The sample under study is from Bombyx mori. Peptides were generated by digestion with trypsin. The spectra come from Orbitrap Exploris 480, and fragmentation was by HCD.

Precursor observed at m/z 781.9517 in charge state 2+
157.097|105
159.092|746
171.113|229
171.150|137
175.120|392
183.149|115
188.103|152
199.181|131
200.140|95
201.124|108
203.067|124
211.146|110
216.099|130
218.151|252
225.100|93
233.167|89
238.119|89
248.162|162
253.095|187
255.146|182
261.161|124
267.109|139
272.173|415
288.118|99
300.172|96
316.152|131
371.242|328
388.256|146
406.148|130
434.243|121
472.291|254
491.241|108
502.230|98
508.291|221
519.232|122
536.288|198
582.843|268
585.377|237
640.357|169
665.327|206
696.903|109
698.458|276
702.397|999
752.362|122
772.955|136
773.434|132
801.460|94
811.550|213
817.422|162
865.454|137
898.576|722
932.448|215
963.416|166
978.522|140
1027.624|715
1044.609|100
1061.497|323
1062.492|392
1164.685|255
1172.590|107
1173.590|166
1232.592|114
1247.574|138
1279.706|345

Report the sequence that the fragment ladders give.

The precursor sits at m/z 781.9517 with charge 2+, so the neutral mass is 1561.889 Da.

y series, read from the C-terminus, beginning at water plus a proton (19.018):
y1 175.120: +156.102 = R
y2 272.173: +97.053 = P
y3 371.242: +99.069 = V
y4 472.291: +101.049 = T
y5 585.377: +113.086 = L/I
y6 698.458: +113.081 = L/I
y7 811.550: +113.092 = L/I
y8 898.576: +87.026 = S
y9 1027.624: +129.048 = E
y10 1164.685: +137.061 = H
y11 1279.706: +115.021 = D
Taking the last y ion from MH+ leaves 283.19 = a gap, not read here

b-ion ladder, read starting at the N-terminus, from a single proton (1.007):
b2 171.113: +170.106 = tentatively A + V, or G + L/I, order unknown
b? 536.288: +365.175 = a gap, not read here
b? 665.327: +129.039 = E
b? 752.362: +87.035 = S
b? 865.454: +113.092 = L/I
b? 978.522: +113.068 = L/I

From b 171.113, y 1279.706 and the neutral mass: 113.08 = L/I

Sequence with mass gaps: [gap 170.106]LDHESLLLTVPR. Each L may be isoleucine.

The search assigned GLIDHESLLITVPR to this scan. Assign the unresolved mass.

- GL: calculated 170.106, observed 170.106
Calculated mass 1561.883 Da; observed 1561.889 Da.

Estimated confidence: confident
Labelled peaks: 175.120 -> y1, 272.173 -> y2, 371.242 -> y3, 472.291 -> y4, 585.377 -> y5, 698.458 -> y6, 811.550 -> y7, 898.576 -> y8, 1027.624 -> y9, 1164.685 -> y10, 582.843 -> y10 2+, 1279.706 -> y11, 640.357 -> y11 2+, 696.903 -> y12 2+, 171.113 -> b2, 536.288 -> b5, 665.327 -> b6, 752.362 -> b7, 865.454 -> b8, 978.522 -> b9, 255.146 -> y2-NH3, 508.291 -> a5, 772.955 -> prec-H2O 2+, 773.434 -> prec-NH3 2+, 201.124 -> internal SL, 225.100 -> internal DH-CO, 253.095 -> internal DH, 267.109 -> internal HE